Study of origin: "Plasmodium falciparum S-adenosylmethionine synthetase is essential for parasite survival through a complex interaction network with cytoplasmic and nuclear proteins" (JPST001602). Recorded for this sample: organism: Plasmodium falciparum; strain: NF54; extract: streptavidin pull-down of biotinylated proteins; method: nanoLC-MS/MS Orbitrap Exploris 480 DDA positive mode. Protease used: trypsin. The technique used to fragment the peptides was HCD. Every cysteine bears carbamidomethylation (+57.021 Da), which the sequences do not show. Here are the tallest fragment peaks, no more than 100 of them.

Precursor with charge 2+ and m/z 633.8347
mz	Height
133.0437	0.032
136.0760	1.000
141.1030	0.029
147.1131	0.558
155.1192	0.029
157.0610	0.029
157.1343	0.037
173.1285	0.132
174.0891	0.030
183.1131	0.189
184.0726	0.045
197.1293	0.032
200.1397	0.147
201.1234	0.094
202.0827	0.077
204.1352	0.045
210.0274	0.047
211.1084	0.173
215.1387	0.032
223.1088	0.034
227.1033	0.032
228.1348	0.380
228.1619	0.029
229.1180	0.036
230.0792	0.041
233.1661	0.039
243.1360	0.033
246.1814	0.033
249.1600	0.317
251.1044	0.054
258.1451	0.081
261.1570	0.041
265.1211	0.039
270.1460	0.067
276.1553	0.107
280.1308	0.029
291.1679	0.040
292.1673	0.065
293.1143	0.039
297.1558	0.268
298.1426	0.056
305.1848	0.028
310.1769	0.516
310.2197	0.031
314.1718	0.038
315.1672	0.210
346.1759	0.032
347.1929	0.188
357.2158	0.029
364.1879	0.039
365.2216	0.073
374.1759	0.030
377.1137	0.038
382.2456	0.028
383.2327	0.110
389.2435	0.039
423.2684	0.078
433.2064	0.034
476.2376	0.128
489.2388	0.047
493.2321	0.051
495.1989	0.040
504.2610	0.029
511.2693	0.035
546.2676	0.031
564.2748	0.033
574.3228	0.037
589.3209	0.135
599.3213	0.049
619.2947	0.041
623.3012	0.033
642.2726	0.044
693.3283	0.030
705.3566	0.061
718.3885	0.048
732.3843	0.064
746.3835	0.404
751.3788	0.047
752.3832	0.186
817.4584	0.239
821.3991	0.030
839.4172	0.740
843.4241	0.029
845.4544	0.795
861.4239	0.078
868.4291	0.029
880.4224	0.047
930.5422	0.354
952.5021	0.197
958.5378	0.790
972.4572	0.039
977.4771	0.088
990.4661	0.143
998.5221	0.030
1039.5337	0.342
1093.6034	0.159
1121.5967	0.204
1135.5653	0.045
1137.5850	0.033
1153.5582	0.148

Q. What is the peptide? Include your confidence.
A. LNSISYLEAEK
Confidence in the match: 0.99

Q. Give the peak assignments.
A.
147.1131,y1+
276.1553,y2+
347.1929,y3+
476.2376,y4+
589.3209,y5+
752.3832,y6+
839.4172,y7+
952.5021,y8+
1039.5337,y9+
228.1348,b2+
315.1672,b3+
258.1451,y2-H2O+
821.3991,y7-H2O+
511.2693,y9-H2O++
1135.5653,y10-H2O+
211.1084,b2-NH3+
297.1558,b3-H2O+
298.1426,b3-NH3+
200.1397,a2+
173.1285,internal SI-CO
174.0891,internal NS-CO
183.1131,internal SI-H2O
184.0726,internal NS-H2O
201.1234,internal SI
202.0827,internal NS
215.1387,internal LE-CO
223.1088,internal SY-CO
243.1360,internal LE
251.1044,internal SY
314.1718,internal LEA
346.1759,internal ISY-H2O
364.1879,internal ISY
493.2321,internal SYLE
136.0760,imm Y
Likely co-fragmented peptide: LREEAFVIYK (2+, m/z 634.36): y2+ 310.1769, b6+ 746.3835, b7+ 845.4544, b8+ 958.5378, y8+ 998.5221, b9+ 1121.5967